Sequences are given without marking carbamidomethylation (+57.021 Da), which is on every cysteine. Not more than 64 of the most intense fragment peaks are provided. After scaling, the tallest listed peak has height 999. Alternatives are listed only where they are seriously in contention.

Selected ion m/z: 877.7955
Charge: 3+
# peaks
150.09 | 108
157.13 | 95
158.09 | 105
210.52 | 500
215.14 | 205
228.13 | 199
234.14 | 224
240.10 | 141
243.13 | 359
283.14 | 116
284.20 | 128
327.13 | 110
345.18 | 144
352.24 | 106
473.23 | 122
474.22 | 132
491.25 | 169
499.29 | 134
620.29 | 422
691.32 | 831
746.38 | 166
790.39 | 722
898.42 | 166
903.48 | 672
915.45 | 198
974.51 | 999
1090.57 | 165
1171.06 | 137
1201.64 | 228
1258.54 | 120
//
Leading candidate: LEMNTLNVMLGTLNLALVAEQESK
Confidence in the match: 90%
Formula: C113H195N29O38S2; Share of listed intensity explained: 75%; Bonds covered: 10 of 23; Observed mass: 2630.365 Da; Stretches of unproven order: L1-E2, M3-V8, M9-L13, N14-L15, Q21-E22, S23-K24
Peak labels:
* 234.14 = y_2
* 491.25 = y_4
* 620.29 = y_5
* 691.32 = y_6
* 790.39 = y_7
* 903.48 = y_8
* 974.51 = y_9
* 1201.64 = y_11
* 243.13 = b_2
* 915.45 = b_8
* 345.18 = y_3-H2O
* 473.23 = y_4-H2O
* 474.22 = y_4-NH3
* 898.42 = b_8-NH3
* 215.14 = a_2
* 228.13 = int(LN)
* 284.20 = int(ALV)

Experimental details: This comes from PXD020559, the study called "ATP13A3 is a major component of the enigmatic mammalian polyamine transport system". Species of origin: Cricetulus griseus. The study asks why mutant Chinese hamster ovary cells (CHO-MG) take up less polyamine and resist the polyamine synthesis inhibitor MGBG. Label-free membrane proteomics compared four biological replicates each of wild-type CHO and CHO-MG cells, alongside genome sequencing and knockdown or complementation of ATP13A3. Protein digestion was performed with trypsin. The data come from Q Exactive HF. These are deconvoluted peaks, so an ion of higher charge, the precursor included, can appear at its 1+ m/z.